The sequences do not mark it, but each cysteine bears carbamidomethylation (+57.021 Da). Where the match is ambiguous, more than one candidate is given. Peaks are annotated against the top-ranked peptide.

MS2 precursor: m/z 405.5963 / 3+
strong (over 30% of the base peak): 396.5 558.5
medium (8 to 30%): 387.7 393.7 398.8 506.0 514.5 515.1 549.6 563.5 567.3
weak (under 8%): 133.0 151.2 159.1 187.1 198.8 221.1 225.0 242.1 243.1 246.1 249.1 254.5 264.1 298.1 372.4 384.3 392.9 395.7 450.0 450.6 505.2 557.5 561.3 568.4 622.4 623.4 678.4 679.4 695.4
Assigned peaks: a2 at 159.1, b2 at 187.1, y6(2+) at 393.7, y3 at 396.5, y7(2+) at 450.6, y8-18(2+) at 506.0, y8(2+) at 515.1, y9-18(2+) at 549.6, y9(2+) at 558.5, b5 at 561.3
Rank 1: VSELK[Label:2H(4)]EELK[Label:2H(4)]K[Label:2H(4)] [0.99]
Elemental formula: C53H83[2H]12N13O18
Mass error: -0.0 ppm
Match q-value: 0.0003

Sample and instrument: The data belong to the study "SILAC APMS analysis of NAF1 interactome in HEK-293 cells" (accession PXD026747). Sample source (organism): Homo sapiens. Experimental condition: strain: Flp-In T-REx 293; material: cells; time: 3 h induction. Enzyme used for proteolysis: trypsin. Data were collected on LTQ Orbitrap Elite. Fragment tolerance: 0.5 m/z.